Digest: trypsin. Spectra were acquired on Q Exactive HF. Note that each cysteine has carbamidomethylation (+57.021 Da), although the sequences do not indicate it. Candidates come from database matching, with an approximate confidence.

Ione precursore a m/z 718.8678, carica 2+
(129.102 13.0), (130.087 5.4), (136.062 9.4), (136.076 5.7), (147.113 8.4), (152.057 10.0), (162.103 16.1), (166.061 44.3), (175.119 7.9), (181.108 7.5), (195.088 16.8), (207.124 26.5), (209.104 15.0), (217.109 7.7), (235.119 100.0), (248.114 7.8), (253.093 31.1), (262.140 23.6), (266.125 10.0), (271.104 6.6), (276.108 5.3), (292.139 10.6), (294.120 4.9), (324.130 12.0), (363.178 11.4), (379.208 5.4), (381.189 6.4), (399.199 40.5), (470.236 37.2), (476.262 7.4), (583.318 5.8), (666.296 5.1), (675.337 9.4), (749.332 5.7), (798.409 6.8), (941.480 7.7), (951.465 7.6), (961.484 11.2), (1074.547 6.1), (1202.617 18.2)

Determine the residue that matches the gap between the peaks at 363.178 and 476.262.
A residue mass of 113.084, that of leucine or isoleucine (L/I), matches the observed gap of 113.084.

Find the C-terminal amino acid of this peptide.
Lysine, i.e. K.

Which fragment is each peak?
235.119	b2
399.199	y3
470.236	y4
253.093	int HD
207.124	a2
262.140	y2
1202.617	y11
195.088	int HG
209.104	int AH
129.102	y1-H2O
324.130	int AHD
363.178	b4
292.139	b3
266.125	int HGA
147.113	y1
217.109	b2-H2O
181.108	int AH-CO
476.262	b5
798.409	y7
381.189	y3-H2O
583.318	y5
136.076	immonium Y
379.208	int HGAL
130.087	y1-NH3

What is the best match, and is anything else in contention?
PHGALYNTIAHDK
Confidence: 99%

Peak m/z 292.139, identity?
The peak at m/z 292.139 is b3: the first 3 residues (PHG), charge 1+.